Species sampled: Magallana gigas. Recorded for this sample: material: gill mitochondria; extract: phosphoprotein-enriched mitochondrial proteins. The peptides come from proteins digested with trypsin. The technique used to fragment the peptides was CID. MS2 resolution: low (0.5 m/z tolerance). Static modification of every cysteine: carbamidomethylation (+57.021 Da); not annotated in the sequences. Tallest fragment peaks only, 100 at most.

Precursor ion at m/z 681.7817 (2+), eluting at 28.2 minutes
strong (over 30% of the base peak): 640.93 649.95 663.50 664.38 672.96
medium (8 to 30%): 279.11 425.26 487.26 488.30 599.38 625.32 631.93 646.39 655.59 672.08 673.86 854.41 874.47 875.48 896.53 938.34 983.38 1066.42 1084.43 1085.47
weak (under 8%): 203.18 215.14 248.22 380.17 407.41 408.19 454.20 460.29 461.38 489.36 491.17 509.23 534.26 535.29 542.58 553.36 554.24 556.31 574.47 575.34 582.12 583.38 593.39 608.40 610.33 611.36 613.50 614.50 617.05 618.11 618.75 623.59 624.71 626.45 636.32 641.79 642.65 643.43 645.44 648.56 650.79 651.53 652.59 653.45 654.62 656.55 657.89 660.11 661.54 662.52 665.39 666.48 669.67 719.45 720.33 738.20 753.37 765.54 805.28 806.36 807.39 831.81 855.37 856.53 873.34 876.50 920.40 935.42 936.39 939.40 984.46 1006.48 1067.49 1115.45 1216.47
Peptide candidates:
#1 M[+15.9949]MDYDSDIQTK (0.70)
#2 MM[+15.9949]DYDSDIQTK (0.25)
From protein: Paramyosin (CGI_10001653, K1QTC1) | Taxon: Magallana gigas | Measured neutral mass: 1361.549 Da
Peak assignments, assuming the first: 248.22 y2, 279.11 b2, 599.38 y10-18^2, 672.08 b5, 672.96 p-18^2, 806.36 y7, 874.47 b7, 1066.42 y9-18, 1084.43 y9, 1085.47 y9 13C, 1115.45 b9, 1216.47 b10